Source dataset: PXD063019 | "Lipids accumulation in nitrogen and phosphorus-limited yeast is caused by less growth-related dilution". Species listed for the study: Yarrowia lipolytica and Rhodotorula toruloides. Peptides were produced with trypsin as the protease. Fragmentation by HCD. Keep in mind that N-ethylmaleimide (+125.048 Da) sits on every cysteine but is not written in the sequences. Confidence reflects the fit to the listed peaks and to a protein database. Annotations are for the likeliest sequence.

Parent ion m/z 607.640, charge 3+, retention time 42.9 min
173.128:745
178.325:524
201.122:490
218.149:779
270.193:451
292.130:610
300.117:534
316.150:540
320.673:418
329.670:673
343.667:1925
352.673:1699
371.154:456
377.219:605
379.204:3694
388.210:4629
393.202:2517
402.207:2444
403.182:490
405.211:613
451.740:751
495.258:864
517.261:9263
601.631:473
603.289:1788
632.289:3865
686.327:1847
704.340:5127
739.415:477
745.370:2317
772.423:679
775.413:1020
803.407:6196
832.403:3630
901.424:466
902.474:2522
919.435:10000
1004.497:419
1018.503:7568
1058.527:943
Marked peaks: y2+ +AK at 218.149 | y5+ +PSD at 517.261 | y6+ +D at 632.289 | y7+ +L at 745.370 | y8+ +S at 832.403 | y9+ +S at 919.435 | y10+ +V at 1018.503 | b2+ +IR at 270.193 | b5+ +EGM[+15.9949] at 603.289 | b6+ +T at 704.340 | b6++ at 352.673 | b7+ +V at 803.407 | b7++ at 402.207 | b8+ +V at 902.474 | b8++ at 451.740 | b9++ +S at 495.258 | y2-NH3+ at 201.122 | y3-NH3+ at 316.150 | y4-NH3+ at 403.182 | y9-H2O+ at 901.424 | b6-H2O+ at 686.327 | b6-H2O++ at 343.667 | b7-H2O++ at 393.202 | b10-H2O+ at 1058.527 | a7+ at 775.413 | precursor-H2O+++ at 601.631 | int. DPS at 300.117 | int. PSDA at 371.154
Top hit: IREGM[+15.9949]TVVSSLDPSDAK
Reliability: high
PTMs: oxidation on M5
Calculated mass: 1819.8986 Da
Explained intensity: 83%
Backbone bonds with an ion: 10 of 16
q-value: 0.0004
Residues whose order the peaks leave open: I1-R2, E3-M5, P13-D15, A16-K17